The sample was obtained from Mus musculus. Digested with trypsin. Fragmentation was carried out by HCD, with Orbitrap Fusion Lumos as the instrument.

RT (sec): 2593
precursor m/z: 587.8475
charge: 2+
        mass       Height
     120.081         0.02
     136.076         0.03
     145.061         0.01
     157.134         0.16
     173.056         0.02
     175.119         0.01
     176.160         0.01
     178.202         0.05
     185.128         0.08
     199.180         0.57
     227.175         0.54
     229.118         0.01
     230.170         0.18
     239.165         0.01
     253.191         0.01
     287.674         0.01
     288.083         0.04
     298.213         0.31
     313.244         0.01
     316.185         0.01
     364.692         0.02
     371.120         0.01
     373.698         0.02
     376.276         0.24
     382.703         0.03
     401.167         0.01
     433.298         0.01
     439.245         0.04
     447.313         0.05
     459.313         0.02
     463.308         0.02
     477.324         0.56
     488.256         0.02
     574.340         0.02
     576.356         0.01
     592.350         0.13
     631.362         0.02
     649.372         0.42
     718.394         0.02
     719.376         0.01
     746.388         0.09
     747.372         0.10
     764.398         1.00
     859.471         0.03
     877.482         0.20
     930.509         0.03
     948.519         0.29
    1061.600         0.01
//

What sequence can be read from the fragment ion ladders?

Precursor record: m/z 587.8475 | charge 2+ | neutral mass 1173.680 Da.

y series (read from the C-terminus; start 19.018, water plus a proton):
y1 376.276: +357.258 = K(+229.16)
y2 477.324: +101.048 = T
y3 592.350: +115.026 = D
y4 649.372: +57.022 = G
y5 764.398: +115.026 = D
y6 877.482: +113.084 = L/I
y7 948.519: +71.037 = A
y8 1061.600: +113.081 = L/I
Step from the final y ion to the whole peptide (MH+): 113.09 = L/I

b ladder as read from the N-terminus, with a proton (1.007) as the base:
b2 227.175: +226.168 = perhaps L/I + L/I
b3 298.213: +71.038 = A

IIALDGDTK(tmt) is the matched peptide, and its calculated mass is 1173.681 Da. The mass differences alone cannot distinguish L from I.

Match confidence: firm, 99%
Ions assigned:
ion	m/z
y5	764.398
a2	199.180
y2	477.324
b2	227.175
y4	649.372
b3	298.213
y7	948.519
y1	376.276
y6	877.482
cleaved tag	230.170
int IA-CO	157.134
y3	592.350
y5-NH3	747.372
y5-H2O	746.388
int IA	185.128
y6 2+	439.245
int DGD	288.083
y6-H2O	859.471
y7-H2O	930.509
y5 2+	382.703
int DG	173.056
y5-H2O 2+	373.698
y2-H2O	459.313
y4-H2O	631.362
y3-H2O	574.340
y4-H2O 2+	316.185
int LD	229.118
int LDGD	401.167
y8	1061.600
int DG-CO	145.061